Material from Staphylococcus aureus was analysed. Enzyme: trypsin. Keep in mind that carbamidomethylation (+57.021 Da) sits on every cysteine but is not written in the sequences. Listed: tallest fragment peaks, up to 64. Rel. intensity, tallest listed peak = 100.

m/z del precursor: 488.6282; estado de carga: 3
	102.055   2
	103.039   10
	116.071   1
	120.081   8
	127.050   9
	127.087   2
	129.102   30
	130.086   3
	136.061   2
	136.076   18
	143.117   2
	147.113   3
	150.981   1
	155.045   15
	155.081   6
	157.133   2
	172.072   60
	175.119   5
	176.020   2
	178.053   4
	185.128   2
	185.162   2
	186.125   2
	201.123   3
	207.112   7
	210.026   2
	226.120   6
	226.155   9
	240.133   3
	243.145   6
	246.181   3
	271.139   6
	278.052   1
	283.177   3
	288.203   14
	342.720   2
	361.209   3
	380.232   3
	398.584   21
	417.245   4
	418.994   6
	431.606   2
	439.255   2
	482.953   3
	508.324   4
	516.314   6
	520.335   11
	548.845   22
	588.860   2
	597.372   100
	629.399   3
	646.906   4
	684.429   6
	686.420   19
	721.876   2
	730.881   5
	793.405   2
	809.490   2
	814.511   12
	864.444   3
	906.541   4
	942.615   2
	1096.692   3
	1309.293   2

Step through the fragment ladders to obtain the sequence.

For the precursor at m/z 488.6282 in charge state 3+, the neutral mass is 1462.863 Da.

y series, read from the C-terminus, starting from water plus a proton (19.018):
y1 175.119: +156.101 = R
y2 288.203: +113.084 = L/I
y3 417.245: +129.042 = E
y4 516.314: +99.069 = V
y5 629.399: +113.085 = L/I
y6 686.420: +57.021 = G
y7 814.511: +128.091 = K
y8 942.615: +128.104 = K
y10 1096.692: +154.077 = possibly G + P
Remaining mass between the last y ion and MH+: 367.18 = an unresolved gap

b-ion ladder, read starting at the N-terminus, from a single proton (1.007):
b2 172.072: +171.065 = possibly G + N
b3 271.139: +99.067 = V

Joining the ladders at b 271.139 and y 1096.692: 97.05 = P

These singly charged ions give only part of the sequence: [171.065]VP[154.077]KKGLVELR. I and L are not distinguished.

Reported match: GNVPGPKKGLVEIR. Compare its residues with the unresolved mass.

171.065 Da is GN, whose residues add up to 171.064.
154.077 Da is GP, whose residues add up to 154.074.
Its calculated mass is 1462.862 Da, and the precursor gives 1462.863.

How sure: 99%
Matched peaks: 102.055: Imm-E, 127.087: internal-PG-CO, 155.045: b2-NH3, 155.081: internal-PG, 172.072: b2, 175.119: y1, 186.125: internal-KG, 226.155: internal-PK, 243.145: a3, 271.139: b3, 283.177: internal-GPK, 288.203: y2, 380.232: internal-PGPK, 398.584: y11+++, 417.245: y3, 431.606: y12+++, 482.953: parent-NH3+++, 508.324: internal-PGPKK, 516.314: y4, 520.335: y9++, 548.845: y10++, 588.860: y11-NH3++, 597.372: y11++, 629.399: y5, 646.906: y12++, 686.420: y6, 814.511: y7, 942.615: y8, 1096.692: y10